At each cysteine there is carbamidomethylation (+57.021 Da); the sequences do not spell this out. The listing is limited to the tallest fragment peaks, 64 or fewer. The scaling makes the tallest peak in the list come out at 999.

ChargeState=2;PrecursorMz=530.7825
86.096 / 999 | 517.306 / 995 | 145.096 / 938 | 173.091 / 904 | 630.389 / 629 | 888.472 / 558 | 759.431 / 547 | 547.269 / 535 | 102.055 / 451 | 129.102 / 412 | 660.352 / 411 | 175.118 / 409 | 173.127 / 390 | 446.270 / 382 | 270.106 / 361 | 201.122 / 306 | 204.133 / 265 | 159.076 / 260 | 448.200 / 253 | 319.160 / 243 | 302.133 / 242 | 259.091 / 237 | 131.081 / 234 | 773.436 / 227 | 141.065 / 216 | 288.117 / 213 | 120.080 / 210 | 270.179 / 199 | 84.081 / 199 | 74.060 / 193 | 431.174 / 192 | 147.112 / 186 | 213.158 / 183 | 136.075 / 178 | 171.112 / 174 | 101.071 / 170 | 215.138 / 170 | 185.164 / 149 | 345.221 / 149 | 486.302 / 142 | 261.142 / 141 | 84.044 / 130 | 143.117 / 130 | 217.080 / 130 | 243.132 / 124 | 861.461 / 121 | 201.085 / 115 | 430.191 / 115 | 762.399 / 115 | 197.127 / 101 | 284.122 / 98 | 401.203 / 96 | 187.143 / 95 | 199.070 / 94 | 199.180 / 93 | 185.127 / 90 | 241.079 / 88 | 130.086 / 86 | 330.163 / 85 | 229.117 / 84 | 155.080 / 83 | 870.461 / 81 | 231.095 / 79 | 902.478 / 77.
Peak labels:
y1: 175.118
y3: 345.221
y4: 446.270
y5: 517.306
y6: 630.389
y7: 759.431
y8: 888.472
b2: 173.091
b3: 302.133
b4: 431.174
y8-H2O: 870.461
b2-H2O: 155.080
b3-H2O: 284.122
a1: 74.060
a2: 145.096
internal-AV-CO: 143.117
internal-AV: 171.112
internal-IA: 185.127
internal-AE: 201.085
internal-EI-CO: 215.138
internal-EE-CO: 231.095
internal-EE-H2O: 241.079
internal-EI: 243.132
internal-EE: 259.091
immonium E-H2O: 84.044
immonium L/I: 86.096
immonium E: 102.055
Potential peptides:
1. TAEEIATAVR (very strong, 99%)
Mods: none; Formula: C44H77N13O17; Intensity explained: 55%; Bonds covered: 7 of 9; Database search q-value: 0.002; Specificity: one end was not made by the enzyme; Residues whose order the peaks leave open: T1-A2, A8-V9

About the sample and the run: The digest was prepared with trypsin. Tandem mass spectra were obtained on Q Exactive Plus by means of HCD fragmentation.